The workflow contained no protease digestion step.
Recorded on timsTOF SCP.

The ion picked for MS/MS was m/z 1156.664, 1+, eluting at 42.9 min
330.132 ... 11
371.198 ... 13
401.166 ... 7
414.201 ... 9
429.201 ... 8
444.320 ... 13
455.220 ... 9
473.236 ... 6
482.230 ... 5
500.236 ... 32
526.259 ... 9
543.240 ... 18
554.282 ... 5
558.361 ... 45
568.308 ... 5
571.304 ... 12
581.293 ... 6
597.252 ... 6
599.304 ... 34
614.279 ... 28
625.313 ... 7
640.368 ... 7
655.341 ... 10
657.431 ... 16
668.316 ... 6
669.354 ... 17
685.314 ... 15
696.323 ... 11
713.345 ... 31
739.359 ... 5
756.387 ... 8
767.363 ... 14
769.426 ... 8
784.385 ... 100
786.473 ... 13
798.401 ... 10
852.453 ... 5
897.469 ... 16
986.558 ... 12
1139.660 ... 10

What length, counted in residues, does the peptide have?
The peptide has 11 residues.

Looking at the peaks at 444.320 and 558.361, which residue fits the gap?
The gap amounts to 114.041; the matching residue is asparagine (N) at residue mass 114.043.

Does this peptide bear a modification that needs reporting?
No, none to report.

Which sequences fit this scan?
{"AVAEEVNAILK": 0.99}

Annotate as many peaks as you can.
444.32 is y4; 558.36 is y5 +N; 657.43 is y6 +V; 786.47 is y7 +E; 986.56 is y9 +AE; 500.24 is b5; 599.30 is b6 +V; 713.35 is b7 +N; 784.39 is b8 +A; 897.47 is b9 +I; 482.23 is b5-H2O; 581.29 is b6-H2O; 696.32 is b7-NH3; 767.36 is b8-NH3; 571.30 is a6; 756.39 is a8; 330.13 is int AEE; 414.20 is int EVNA; 429.20 is int VAEE

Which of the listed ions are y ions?
y4, y5, y6, y7 and y9.

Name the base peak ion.
It is b8 at m/z 784.385: the first 8 residues (AVAEEVNA), charge 1+.

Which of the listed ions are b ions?
b5, b6, b7, b8 and b9.

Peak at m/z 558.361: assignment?
At m/z 558.361 the ion is y5, which denotes the last 5 residues (NAILK), charge 1+.